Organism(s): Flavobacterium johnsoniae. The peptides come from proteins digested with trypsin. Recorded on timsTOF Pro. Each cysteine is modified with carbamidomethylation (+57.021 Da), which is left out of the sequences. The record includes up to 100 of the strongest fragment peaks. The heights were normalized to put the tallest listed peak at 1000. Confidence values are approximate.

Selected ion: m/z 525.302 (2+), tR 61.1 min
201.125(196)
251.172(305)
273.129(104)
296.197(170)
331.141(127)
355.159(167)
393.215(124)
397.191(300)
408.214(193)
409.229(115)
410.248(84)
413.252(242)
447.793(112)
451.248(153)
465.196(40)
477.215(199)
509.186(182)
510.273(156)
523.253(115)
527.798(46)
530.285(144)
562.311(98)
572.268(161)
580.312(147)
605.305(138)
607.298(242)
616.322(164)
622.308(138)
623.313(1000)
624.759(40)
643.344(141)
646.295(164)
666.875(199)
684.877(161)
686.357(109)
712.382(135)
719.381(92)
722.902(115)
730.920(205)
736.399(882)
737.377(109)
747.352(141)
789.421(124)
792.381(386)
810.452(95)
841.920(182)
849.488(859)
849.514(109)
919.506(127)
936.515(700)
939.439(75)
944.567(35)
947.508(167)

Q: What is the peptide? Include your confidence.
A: ISIIN(+0.98)TLM(+15.99)K - 90%

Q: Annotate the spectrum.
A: 623.313 is y5 | 736.399 is y6 +I | 849.488 is y7 +I | 936.515 is y8 +S | 201.125 is b2 +IS | 605.305 is y5-H2O | 719.381 is y6-NH3 | 296.197 is b3-H2O

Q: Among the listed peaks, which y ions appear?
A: y5, y6, y7 and y8.

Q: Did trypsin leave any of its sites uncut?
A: Count: 0.